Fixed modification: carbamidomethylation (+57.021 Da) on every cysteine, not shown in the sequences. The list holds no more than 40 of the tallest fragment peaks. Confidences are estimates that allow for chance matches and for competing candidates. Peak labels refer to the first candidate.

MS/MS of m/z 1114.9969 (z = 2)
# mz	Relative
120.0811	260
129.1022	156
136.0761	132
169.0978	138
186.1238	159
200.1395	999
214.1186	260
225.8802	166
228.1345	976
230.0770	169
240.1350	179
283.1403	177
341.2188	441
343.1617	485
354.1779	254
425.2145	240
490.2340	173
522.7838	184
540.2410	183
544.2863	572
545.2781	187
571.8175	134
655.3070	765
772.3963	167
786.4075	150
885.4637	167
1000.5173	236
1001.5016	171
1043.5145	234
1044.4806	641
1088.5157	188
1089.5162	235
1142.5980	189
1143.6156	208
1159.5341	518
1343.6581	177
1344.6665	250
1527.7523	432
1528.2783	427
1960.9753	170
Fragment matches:
ion	m/z
b2	214.1186
b3	343.1617
b4	490.2340
y1-H2O	129.1022
a2	186.1238
imm. F	120.0811
Plausible peptides:
1. NVEFLIECMDDLSMEQQK (prob. 0.60)
Measured neutral mass: 2227.979 Da

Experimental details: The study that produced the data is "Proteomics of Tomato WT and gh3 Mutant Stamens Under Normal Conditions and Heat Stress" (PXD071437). organism=Solanum lycopersicum. Sample details: strain: Micro-Tom; material: stamens from 10 mm floral buds. Proteins were cut into peptides with trypsin. The experiment used Q Exactive as its mass spectrometer.